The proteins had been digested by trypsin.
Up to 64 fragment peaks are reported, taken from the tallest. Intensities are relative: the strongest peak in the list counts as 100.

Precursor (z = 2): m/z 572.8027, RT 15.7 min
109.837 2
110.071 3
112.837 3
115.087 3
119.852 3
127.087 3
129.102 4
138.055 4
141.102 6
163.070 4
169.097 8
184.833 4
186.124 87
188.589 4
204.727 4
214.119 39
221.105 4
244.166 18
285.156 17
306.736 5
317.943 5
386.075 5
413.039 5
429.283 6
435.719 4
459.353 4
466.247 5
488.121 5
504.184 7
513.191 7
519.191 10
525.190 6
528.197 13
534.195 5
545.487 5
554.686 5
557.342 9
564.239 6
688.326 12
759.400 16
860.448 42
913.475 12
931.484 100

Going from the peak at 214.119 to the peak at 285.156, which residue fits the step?
The gap comes to 71.037. The residue that fits is alanine (A), residue mass 71.037.

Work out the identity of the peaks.
931.48 = y9, 186.12 = a2, 860.45 = y8, 214.12 = b2, 244.17 = y2, 285.16 = b3, 759.40 = y7, 913.48 = y9-H2O, 557.34 = y5, 429.28 = y4, 466.25 = y9++, 129.10 = y1-H2O

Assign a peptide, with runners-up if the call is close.
NVATSDQGKPK, confident, 99%

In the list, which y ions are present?
y2, y4, y5, y7, y8 and y9.

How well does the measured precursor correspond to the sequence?
Error in ppm: +2.1 (calculated m/z 572.8015).